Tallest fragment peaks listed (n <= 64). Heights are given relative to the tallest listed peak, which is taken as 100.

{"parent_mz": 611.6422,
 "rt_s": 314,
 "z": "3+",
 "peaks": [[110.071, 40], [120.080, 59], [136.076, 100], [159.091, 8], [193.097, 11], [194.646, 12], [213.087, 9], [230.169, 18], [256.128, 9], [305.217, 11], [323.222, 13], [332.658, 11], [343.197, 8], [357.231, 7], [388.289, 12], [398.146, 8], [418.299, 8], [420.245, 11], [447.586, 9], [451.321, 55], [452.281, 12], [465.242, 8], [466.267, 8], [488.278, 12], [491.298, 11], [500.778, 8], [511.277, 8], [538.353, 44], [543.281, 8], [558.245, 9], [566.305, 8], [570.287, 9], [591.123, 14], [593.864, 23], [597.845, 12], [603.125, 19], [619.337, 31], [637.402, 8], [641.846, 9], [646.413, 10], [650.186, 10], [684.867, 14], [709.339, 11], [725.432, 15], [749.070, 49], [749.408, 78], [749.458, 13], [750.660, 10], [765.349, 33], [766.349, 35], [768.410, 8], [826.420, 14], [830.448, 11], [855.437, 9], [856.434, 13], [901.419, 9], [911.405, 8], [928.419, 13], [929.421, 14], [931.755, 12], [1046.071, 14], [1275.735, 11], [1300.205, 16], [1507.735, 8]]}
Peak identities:
mz,ion
451.321,y1
538.353,y2
465.242,b1
765.349,b4
928.419,b5
911.405,b5-NH3
120.080,imm. F
136.076,imm. Y
305.217,intact tag
929.421,b5 isotope
Peptide call: (tmtpro)-C(cam)QDGYYGFSK(tmtpro), probability 0.98
Bond coverage: 5 of 9; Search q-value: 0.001; From protein: Multiple epidermal growth factor-like domains protein 9 (MEGF9, Q9H1U4); Organism: Homo sapiens

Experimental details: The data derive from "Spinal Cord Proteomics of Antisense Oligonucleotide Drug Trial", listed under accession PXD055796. Sample organism: Homo sapiens. Proteolysis: trypsin. The spectra come from Orbitrap Astral, and fragmentation was by HCD.